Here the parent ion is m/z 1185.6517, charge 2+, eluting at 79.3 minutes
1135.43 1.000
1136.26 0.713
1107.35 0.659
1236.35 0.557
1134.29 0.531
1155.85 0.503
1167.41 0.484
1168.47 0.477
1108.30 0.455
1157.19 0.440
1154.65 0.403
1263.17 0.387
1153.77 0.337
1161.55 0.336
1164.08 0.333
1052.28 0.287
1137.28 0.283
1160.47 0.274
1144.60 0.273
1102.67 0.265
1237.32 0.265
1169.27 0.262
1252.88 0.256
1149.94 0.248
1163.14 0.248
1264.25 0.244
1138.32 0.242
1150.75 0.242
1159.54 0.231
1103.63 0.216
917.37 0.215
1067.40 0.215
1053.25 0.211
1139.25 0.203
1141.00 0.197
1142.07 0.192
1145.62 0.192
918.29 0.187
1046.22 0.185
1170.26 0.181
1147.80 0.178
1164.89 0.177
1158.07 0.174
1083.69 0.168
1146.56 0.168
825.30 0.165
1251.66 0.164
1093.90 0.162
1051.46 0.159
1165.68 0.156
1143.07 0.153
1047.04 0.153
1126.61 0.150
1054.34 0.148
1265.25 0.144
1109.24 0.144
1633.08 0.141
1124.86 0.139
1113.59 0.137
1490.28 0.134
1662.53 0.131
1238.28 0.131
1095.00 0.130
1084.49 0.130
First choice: no peptide assigned
Neutral mass: 2369.289 Da

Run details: Proteolytic enzyme: trypsin. The method of fragmentation was CID. Fragments were measured at unit resolution, so match them within 0.5 m/z.